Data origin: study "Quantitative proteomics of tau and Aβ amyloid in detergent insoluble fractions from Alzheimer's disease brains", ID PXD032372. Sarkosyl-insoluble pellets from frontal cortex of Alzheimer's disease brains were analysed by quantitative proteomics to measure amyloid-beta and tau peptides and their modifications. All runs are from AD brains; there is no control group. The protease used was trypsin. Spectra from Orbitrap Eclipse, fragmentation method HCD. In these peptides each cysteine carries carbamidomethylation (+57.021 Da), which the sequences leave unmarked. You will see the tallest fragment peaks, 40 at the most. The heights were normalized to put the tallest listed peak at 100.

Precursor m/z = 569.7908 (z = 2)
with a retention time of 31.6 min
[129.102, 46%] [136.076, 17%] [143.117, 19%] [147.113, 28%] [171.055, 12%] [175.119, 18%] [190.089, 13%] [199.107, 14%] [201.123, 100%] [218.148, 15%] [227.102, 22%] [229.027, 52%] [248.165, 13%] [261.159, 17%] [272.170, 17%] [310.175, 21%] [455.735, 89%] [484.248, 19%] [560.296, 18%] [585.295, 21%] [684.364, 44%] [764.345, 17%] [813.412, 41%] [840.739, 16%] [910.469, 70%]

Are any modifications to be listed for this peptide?
No, none to report.

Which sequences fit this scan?
DIPEVTHEAK, probability 0.99

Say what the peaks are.
201.123 is a2, 455.735 is y8^2, 910.469 is y8, 129.102 is y1-H2O, 684.364 is y6, 813.412 is y7, 147.113 is y1, 227.102 is int PE, 585.295 is y5, 484.248 is y4, 218.148 is y2, 199.107 is int PE-CO